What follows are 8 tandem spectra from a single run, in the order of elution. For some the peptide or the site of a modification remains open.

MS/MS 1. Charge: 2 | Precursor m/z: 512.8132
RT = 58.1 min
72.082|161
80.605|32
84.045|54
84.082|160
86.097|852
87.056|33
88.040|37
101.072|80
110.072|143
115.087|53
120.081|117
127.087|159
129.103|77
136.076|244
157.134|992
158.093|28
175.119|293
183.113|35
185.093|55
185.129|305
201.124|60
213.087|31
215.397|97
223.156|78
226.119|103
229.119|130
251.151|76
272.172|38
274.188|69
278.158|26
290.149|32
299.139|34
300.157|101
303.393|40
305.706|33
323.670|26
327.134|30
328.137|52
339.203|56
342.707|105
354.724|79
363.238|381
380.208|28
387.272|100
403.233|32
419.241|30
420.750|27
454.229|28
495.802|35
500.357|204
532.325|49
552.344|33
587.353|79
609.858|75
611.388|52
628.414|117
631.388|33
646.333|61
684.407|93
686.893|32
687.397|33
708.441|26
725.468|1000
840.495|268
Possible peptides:
1. AIDPQLIVR: high, 99%
Modifications: none
Chemical formula: C46H81N13O13
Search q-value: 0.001
Taxon: Methanococcus maripaludis
Ions assigned:
72.082|161 [V immonium]
80.605|32 [unassigned]
84.045|54 [Q-NH3 immonium]
84.082|160 [unassigned]
86.097|852 [L/I immonium]
87.056|33 [unassigned]
88.040|37 [D immonium]
101.072|80 [Q immonium]
110.072|143 [unassigned]
115.087|53 [unassigned]
120.081|117 [unassigned]
127.087|159 [unassigned]
129.103|77 [unassigned]
136.076|244 [unassigned]
157.134|992 [a2]
158.093|28 [y1-NH3]
175.119|293 [y1]
183.113|35 [unassigned]
185.093|55 [int DP-CO]
185.129|305 [b2]
201.124|60 [int ID-CO]
213.087|31 [int DP]
215.397|97 [unassigned]
223.156|78 [unassigned]
226.119|103 [int PQ]
229.119|130 [int ID]
251.151|76 [unassigned]
272.172|38 [unassigned]
274.188|69 [y2]
278.158|26 [unassigned]
290.149|32 [unassigned]
299.139|34 [unassigned]
300.157|101 [b3]
303.393|40 [unassigned]
305.706|33 [unassigned]
323.670|26 [unassigned]
327.134|30 [unassigned]
328.137|52 [unassigned]
339.203|56 [int PQL]
342.707|105 [unassigned]
354.724|79 [y6-NH3^2]
363.238|381 [y6^2]
380.208|28 [unassigned]
387.272|100 [y3]
403.233|32 [unassigned]
419.241|30 [unassigned]
420.750|27 [y7^2]
454.229|28 [int IDPQ]
495.802|35 [unassigned]
500.357|204 [y4]
532.325|49 [unassigned]
552.344|33 [unassigned]
587.353|79 [unassigned]
609.858|75 [unassigned]
611.388|52 [y5-NH3]
628.414|117 [y5]
631.388|33 [unassigned]
646.333|61 [unassigned]
684.407|93 [unassigned]
686.893|32 [unassigned]
687.397|33 [unassigned]
708.441|26 [y6-NH3]
725.468|1000 [y6]
840.495|268 [y7]

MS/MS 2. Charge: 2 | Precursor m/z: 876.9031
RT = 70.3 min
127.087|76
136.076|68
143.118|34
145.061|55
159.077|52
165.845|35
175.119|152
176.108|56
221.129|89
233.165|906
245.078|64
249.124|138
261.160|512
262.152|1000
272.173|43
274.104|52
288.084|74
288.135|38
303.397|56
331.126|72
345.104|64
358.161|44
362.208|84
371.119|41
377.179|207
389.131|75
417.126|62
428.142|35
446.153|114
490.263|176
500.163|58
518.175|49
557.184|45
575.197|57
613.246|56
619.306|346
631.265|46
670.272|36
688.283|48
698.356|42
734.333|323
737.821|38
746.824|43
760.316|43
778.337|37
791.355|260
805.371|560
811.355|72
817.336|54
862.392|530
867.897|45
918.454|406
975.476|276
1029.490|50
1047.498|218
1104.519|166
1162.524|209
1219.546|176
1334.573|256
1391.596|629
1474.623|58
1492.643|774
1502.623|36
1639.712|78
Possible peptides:
1. IFTGDD[Carbamidomethyl]ELADELDSR: very low, 30%
2. IFTGD[Carbamidomethyl]DELADELDSR: very low, 30%
3. IFTGDDELAD[Carbamidomethyl]ELDSR: very low, 5%
4. IFTGDDE[Carbamidomethyl]LADELDSR: very low, 5%
Localization is not certain.
Ions assigned (first sequence):
127.087|76 [unassigned]
136.076|68 [unassigned]
143.118|34 [unassigned]
145.061|55 [unassigned]
159.077|52 [int TG]
165.845|35 [unassigned]
175.119|152 [y1]
176.108|56 [unassigned]
221.129|89 [int FT-CO]
233.165|906 [a2]
245.078|64 [int DE]
249.124|138 [int FT]
261.160|512 [b2]
262.152|1000 [y2]
272.173|43 [unassigned]
274.104|52 [int TGD]
288.084|74 [int DD[Carbamidomethyl]]
288.135|38 [unassigned]
303.397|56 [unassigned]
331.126|72 [unassigned]
345.104|64 [int GDD[Carbamidomethyl]]
358.161|44 [int DEL]
362.208|84 [b3]
371.119|41 [unassigned]
377.179|207 [y3]
389.131|75 [unassigned]
417.126|62 [int DD[Carbamidomethyl]E]
428.142|35 [unassigned]
446.153|114 [int TGDD[Carbamidomethyl]]
490.263|176 [y4]
500.163|58 [unassigned]
518.175|49 [unassigned]
557.184|45 [unassigned]
575.197|57 [unassigned]
613.246|56 [unassigned]
619.306|346 [y5]
631.265|46 [unassigned]
670.272|36 [unassigned]
688.283|48 [unassigned]
698.356|42 [unassigned]
734.333|323 [y6]
737.821|38 [y13-H2O^2]
746.824|43 [y13^2]
760.316|43 [unassigned]
778.337|37 [unassigned]
791.355|260 [unassigned]
805.371|560 [y7]
811.355|72 [y14-H2O^2]
817.336|54 [b7-H2O]
862.392|530 [unassigned]
867.897|45 [precursor-H2O^2]
918.454|406 [y8]
975.476|276 [unassigned]
1029.490|50 [y9-H2O]
1047.498|218 [y9]
1104.519|166 [unassigned]
1162.524|209 [unassigned]
1219.546|176 [y10]
1334.573|256 [y11]
1391.596|629 [y12]
1474.623|58 [y13-H2O]
1492.643|774 [y13]
1502.623|36 [unassigned]
1639.712|78 [y14]

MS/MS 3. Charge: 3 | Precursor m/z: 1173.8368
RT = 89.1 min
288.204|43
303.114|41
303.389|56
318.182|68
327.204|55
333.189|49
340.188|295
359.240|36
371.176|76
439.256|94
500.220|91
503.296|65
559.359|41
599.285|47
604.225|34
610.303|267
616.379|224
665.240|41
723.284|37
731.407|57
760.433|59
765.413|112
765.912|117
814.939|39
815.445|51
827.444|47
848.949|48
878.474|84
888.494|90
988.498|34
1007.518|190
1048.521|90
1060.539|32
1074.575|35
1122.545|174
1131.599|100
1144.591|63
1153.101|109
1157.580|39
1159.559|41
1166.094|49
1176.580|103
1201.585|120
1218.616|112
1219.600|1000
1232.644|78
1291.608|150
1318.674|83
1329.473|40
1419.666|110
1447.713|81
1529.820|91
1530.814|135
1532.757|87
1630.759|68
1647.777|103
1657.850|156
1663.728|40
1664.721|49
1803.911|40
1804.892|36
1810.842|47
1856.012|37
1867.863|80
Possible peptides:
1. YVDEDTC[Carbamidomethyl]TGC[Carbamidomethyl]GAC[Carbamidomethyl]AAAC[Carbamidomethyl]PIEVPN[Deamidated]EFDLGLGTR: fairly high, 90%
Modifications: carbamidomethylation on C7, carbamidomethylation on C10, carbamidomethylation on C13, carbamidomethylation on C17 and deamidation on N23
Chemical formula: C145H223N39O55S4
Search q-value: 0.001
Taxon: Methanococcus maripaludis
Ions assigned:
288.204|43 [unassigned]
303.114|41 [int AC[Carbamidomethyl]A]
303.389|56 [unassigned]
318.182|68 [unassigned]
327.204|55 [unassigned]
333.189|49 [y3]
340.188|295 [int PIE]
359.240|36 [unassigned]
371.176|76 [int C[Carbamidomethyl]PI]
439.256|94 [int PIEV]
500.220|91 [int C[Carbamidomethyl]PIE]
503.296|65 [y5]
559.359|41 [unassigned]
599.285|47 [unassigned]
604.225|34 [b5-H2O]
610.303|267 [y11^2]
616.379|224 [y6]
665.240|41 [unassigned]
723.284|37 [b6]
731.407|57 [y7]
760.433|59 [unassigned]
765.413|112 [unassigned]
765.912|117 [unassigned]
814.939|39 [unassigned]
815.445|51 [unassigned]
827.444|47 [unassigned]
848.949|48 [unassigned]
878.474|84 [y8]
888.494|90 [unassigned]
988.498|34 [unassigned]
1007.518|190 [y9]
1048.521|90 [unassigned]
1060.539|32 [unassigned]
1074.575|35 [unassigned]
1122.545|174 [y10]
1131.599|100 [unassigned]
1144.591|63 [unassigned]
1153.101|109 [unassigned]
1157.580|39 [unassigned]
1159.559|41 [unassigned]
1166.094|49 [unassigned]
1176.580|103 [unassigned]
1201.585|120 [y11-H2O]
1218.616|112 [unassigned]
1219.600|1000 [y11]
1232.644|78 [unassigned]
1291.608|150 [unassigned]
1318.674|83 [y12]
1329.473|40 [b12]
1419.666|110 [unassigned]
1447.713|81 [y13]
1529.820|91 [unassigned]
1530.814|135 [unassigned]
1532.757|87 [unassigned]
1630.759|68 [unassigned]
1647.777|103 [unassigned]
1657.850|156 [y15]
1663.728|40 [unassigned]
1664.721|49 [unassigned]
1803.911|40 [unassigned]
1804.892|36 [unassigned]
1810.842|47 [unassigned]
1856.012|37 [unassigned]
1867.863|80 [unassigned]

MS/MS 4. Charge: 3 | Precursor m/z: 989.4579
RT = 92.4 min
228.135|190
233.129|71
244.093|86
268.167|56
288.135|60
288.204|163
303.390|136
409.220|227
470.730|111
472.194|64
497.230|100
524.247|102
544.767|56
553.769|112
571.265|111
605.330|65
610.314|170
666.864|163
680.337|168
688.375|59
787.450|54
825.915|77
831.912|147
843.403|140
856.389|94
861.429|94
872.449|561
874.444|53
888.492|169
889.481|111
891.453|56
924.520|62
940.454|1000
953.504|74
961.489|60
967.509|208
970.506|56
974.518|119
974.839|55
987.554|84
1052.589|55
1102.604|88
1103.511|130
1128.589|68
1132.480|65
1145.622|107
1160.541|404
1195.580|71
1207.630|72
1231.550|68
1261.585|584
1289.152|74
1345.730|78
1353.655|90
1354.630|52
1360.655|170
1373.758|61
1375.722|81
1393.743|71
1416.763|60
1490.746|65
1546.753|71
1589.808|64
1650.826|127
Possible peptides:
1. GHYNVNGFN[Deamidated]QVSTWVTGYPYGVDFSR picked at isotope +1: medium, 70%
2. GHYNVNGFNQ[Deamidated]VSTWVTGYPYGVDFSR picked at isotope +1: very low, 20%
Taxon: Methanococcus maripaludis
Ions assigned (first sequence):
228.135|190 [int QV]
233.129|71 [unassigned]
244.093|86 [int N[Deamidated]Q]
268.167|56 [unassigned]
288.135|60 [int TW]
288.204|163 [unassigned]
303.390|136 [unassigned]
409.220|227 [y3]
470.730|111 [y8^2]
472.194|64 [b4]
497.230|100 [unassigned]
524.247|102 [y4]
544.767|56 [unassigned]
553.769|112 [unassigned]
571.265|111 [b5]
605.330|65 [unassigned]
610.314|170 [unassigned]
666.864|163 [unassigned]
680.337|168 [y6]
688.375|59 [unassigned]
787.450|54 [unassigned]
825.915|77 [unassigned]
831.912|147 [unassigned]
843.403|140 [y7]
856.389|94 [unassigned]
861.429|94 [unassigned]
872.449|561 [unassigned]
874.444|53 [unassigned]
888.492|169 [unassigned]
889.481|111 [unassigned]
891.453|56 [unassigned]
924.520|62 [unassigned]
940.454|1000 [y8]
953.504|74 [unassigned]
961.489|60 [unassigned]
967.509|208 [unassigned]
970.506|56 [unassigned]
974.518|119 [unassigned]
974.839|55 [unassigned]
987.554|84 [unassigned]
1052.589|55 [unassigned]
1102.604|88 [unassigned]
1103.511|130 [y9]
1128.589|68 [unassigned]
1132.480|65 [b10]
1145.622|107 [unassigned]
1160.541|404 [y10]
1195.580|71 [unassigned]
1207.630|72 [unassigned]
1231.550|68 [b11]
1261.585|584 [y11]
1289.152|74 [unassigned]
1345.730|78 [unassigned]
1353.655|90 [unassigned]
1354.630|52 [unassigned]
1360.655|170 [y12]
1373.758|61 [unassigned]
1375.722|81 [unassigned]
1393.743|71 [unassigned]
1416.763|60 [unassigned]
1490.746|65 [unassigned]
1546.753|71 [unassigned]
1589.808|64 [unassigned]
1650.826|127 [unassigned]

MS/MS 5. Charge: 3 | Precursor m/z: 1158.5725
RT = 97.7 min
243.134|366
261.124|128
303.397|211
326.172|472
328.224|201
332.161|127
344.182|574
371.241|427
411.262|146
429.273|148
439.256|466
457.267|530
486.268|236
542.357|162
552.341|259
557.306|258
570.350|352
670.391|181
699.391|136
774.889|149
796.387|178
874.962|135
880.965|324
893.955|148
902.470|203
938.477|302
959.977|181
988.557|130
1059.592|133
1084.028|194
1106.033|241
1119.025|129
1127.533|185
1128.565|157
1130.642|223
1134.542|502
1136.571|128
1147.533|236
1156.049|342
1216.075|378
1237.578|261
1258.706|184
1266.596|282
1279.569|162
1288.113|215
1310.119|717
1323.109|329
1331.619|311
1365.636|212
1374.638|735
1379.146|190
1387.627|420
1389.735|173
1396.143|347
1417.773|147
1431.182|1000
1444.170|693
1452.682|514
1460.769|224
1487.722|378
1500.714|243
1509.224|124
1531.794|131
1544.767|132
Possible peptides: not identified

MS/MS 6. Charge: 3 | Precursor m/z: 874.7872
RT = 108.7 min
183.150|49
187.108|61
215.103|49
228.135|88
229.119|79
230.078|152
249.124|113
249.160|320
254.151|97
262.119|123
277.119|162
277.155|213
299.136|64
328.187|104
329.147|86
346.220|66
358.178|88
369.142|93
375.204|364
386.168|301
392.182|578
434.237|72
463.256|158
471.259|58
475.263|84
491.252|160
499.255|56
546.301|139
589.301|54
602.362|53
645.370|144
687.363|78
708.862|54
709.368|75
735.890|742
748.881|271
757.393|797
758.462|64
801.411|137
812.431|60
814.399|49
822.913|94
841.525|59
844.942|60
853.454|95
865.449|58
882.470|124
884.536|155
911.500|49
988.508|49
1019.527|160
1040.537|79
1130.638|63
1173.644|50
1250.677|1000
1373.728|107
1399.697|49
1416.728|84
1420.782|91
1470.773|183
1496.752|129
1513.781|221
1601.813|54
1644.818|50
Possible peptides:
1. YLDVINFIMPPEK[Carbamyl]HSTFIGTTR: very low, 35%
Ions assigned:
183.150|49 [unassigned]
187.108|61 [unassigned]
215.103|49 [unassigned]
228.135|88 [unassigned]
229.119|79 [unassigned]
230.078|152 [unassigned]
249.124|113 [unassigned]
249.160|320 [a2]
254.151|97 [unassigned]
262.119|123 [unassigned]
277.119|162 [unassigned]
277.155|213 [b2]
299.136|64 [unassigned]
328.187|104 [int LDV]
329.147|86 [unassigned]
346.220|66 [unassigned]
358.178|88 [unassigned]
369.142|93 [unassigned]
375.204|364 [int INF]
386.168|301 [unassigned]
392.182|578 [b3]
434.237|72 [y4]
463.256|158 [a4]
471.259|58 [unassigned]
475.263|84 [unassigned]
491.252|160 [b4]
499.255|56 [unassigned]
546.301|139 [unassigned]
589.301|54 [unassigned]
602.362|53 [unassigned]
645.370|144 [unassigned]
687.363|78 [unassigned]
708.862|54 [y12^2]
709.368|75 [y12^2 iso1]
735.890|742 [unassigned]
748.881|271 [y13-NH3^2]
757.393|797 [y13^2]
758.462|64 [unassigned]
801.411|137 [unassigned]
812.431|60 [unassigned]
814.399|49 [y14-NH3^2]
822.913|94 [y14^2]
841.525|59 [unassigned]
844.942|60 [unassigned]
853.454|95 [unassigned]
865.449|58 [b7]
882.470|124 [y8]
884.536|155 [unassigned]
911.500|49 [unassigned]
988.508|49 [unassigned]
1019.527|160 [y9]
1040.537|79 [unassigned]
1130.638|63 [unassigned]
1173.644|50 [unassigned]
1250.677|1000 [unassigned]
1373.728|107 [unassigned]
1399.697|49 [y12-NH3]
1416.728|84 [y12]
1420.782|91 [unassigned]
1470.773|183 [unassigned]
1496.752|129 [y13-NH3]
1513.781|221 [y13]
1601.813|54 [unassigned]
1644.818|50 [y14]

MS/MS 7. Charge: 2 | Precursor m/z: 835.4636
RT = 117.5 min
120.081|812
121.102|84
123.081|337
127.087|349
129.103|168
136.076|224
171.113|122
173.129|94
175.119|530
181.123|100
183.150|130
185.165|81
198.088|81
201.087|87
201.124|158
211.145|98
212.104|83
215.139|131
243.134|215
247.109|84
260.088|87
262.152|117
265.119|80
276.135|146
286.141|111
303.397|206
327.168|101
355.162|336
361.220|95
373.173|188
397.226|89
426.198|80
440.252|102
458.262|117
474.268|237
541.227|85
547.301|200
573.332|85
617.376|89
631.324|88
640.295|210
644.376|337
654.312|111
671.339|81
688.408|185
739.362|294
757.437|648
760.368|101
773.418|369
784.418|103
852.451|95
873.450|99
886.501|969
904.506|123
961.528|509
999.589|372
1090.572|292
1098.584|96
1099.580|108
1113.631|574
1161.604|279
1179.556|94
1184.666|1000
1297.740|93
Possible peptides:
1. IGDSIANILEAVGLER: high, 99%
Modifications: none
Chemical formula: C72H124N20O25
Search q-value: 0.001
Taxon: Methanococcus maripaludis
Ions assigned:
120.081|812 [unassigned]
121.102|84 [unassigned]
123.081|337 [unassigned]
127.087|349 [unassigned]
129.103|168 [unassigned]
136.076|224 [unassigned]
171.113|122 [b2]
173.129|94 [int SI-CO]
175.119|530 [y1]
181.123|100 [unassigned]
183.150|130 [unassigned]
185.165|81 [unassigned]
198.088|81 [unassigned]
201.087|87 [int EA]
201.124|158 [int SI]
211.145|98 [unassigned]
212.104|83 [unassigned]
215.139|131 [int LE-CO]
243.134|215 [int LE]
247.109|84 [unassigned]
260.088|87 [int GDS]
262.152|117 [unassigned]
265.119|80 [unassigned]
276.135|146 [unassigned]
286.141|111 [b3]
303.397|206 [unassigned]
327.168|101 [unassigned]
355.162|336 [b4-H2O]
361.220|95 [unassigned]
373.173|188 [b4]
397.226|89 [unassigned]
426.198|80 [unassigned]
440.252|102 [unassigned]
458.262|117 [unassigned]
474.268|237 [y4]
541.227|85 [unassigned]
547.301|200 [unassigned]
573.332|85 [y5]
617.376|89 [unassigned]
631.324|88 [unassigned]
640.295|210 [unassigned]
644.376|337 [y6]
654.312|111 [b7-NH3]
671.339|81 [b7]
688.408|185 [unassigned]
739.362|294 [unassigned]
757.437|648 [unassigned]
760.368|101 [unassigned]
773.418|369 [y7]
784.418|103 [b8]
852.451|95 [unassigned]
873.450|99 [unassigned]
886.501|969 [y8]
904.506|123 [unassigned]
961.528|509 [unassigned]
999.589|372 [y9]
1090.572|292 [unassigned]
1098.584|96 [unassigned]
1099.580|108 [unassigned]
1113.631|574 [y10]
1161.604|279 [unassigned]
1179.556|94 [unassigned]
1184.666|1000 [y11]
1297.740|93 [y12]

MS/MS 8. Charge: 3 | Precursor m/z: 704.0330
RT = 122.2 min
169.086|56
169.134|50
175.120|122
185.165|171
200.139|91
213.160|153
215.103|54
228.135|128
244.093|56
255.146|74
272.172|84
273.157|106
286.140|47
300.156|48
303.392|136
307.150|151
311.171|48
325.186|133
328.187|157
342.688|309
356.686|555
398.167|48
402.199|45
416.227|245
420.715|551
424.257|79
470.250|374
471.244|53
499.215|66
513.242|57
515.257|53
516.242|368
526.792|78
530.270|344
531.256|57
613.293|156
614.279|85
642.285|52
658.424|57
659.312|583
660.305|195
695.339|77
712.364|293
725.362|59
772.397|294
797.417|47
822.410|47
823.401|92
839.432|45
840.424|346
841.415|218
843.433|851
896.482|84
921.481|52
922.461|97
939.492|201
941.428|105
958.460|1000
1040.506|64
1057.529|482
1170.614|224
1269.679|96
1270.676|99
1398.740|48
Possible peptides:
1. TKE[Carboxy]NPVQVLVDALENSGPR: low, 60%
Ions assigned:
169.086|56 [unassigned]
169.134|50 [unassigned]
175.120|122 [y1]
185.165|171 [int VL-CO]
200.139|91 [int VQ-CO]
213.160|153 [int VL]
215.103|54 [int VD]
228.135|128 [int VQ]
244.093|56 [int EN]
255.146|74 [y2-NH3]
272.172|84 [y2]
273.157|106 [unassigned]
286.140|47 [int VDA]
300.156|48 [int DAL]
303.392|136 [unassigned]
307.150|151 [unassigned]
311.171|48 [int NPV]
325.186|133 [int PVQ]
328.187|157 [int LVD]
342.688|309 [unassigned]
356.686|555 [unassigned]
398.167|48 [unassigned]
402.199|45 [unassigned]
416.227|245 [y4]
420.715|551 [unassigned]
424.257|79 [int PVQV]
470.250|374 [unassigned]
471.244|53 [unassigned]
499.215|66 [b4-H2O]
513.242|57 [y5-NH3]
515.257|53 [unassigned]
516.242|368 [unassigned]
526.792|78 [unassigned]
530.270|344 [y5]
531.256|57 [unassigned]
613.293|156 [unassigned]
614.279|85 [b5]
642.285|52 [y6-NH3]
658.424|57 [unassigned]
659.312|583 [y6]
660.305|195 [unassigned]
695.339|77 [b6-H2O]
712.364|293 [unassigned]
725.362|59 [unassigned]
772.397|294 [y7]
797.417|47 [unassigned]
822.410|47 [unassigned]
823.401|92 [b7-H2O]
839.432|45 [unassigned]
840.424|346 [unassigned]
841.415|218 [unassigned]
843.433|851 [y8]
896.482|84 [unassigned]
921.481|52 [unassigned]
922.461|97 [b8-H2O]
939.492|201 [unassigned]
941.428|105 [y9-NH3]
958.460|1000 [y9]
1040.506|64 [y10-NH3]
1057.529|482 [y10]
1170.614|224 [y11]
1269.679|96 [y12]
1270.676|99 [y12 iso1]
1398.740|48 [unassigned]

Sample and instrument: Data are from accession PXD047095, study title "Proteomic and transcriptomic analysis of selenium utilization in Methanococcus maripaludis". The biological source of the sample is Methanococcus maripaludis. Cell pellets lysed in urea/thiourea, reduced with DTT, alkylated with iodoacetamide, trypsin digested, ZipTip C18 desalted; nanoLC on Acclaim PepMap C18 with label-free DDA on a Q Exactive HF via NanoMate. Recorded for this sample: strain: JJ (DSM 2067); genome: CP026606; material: cells; medium: McSe medium. The peptides result from digestion with trypsin. Fragmentation was done with HCD.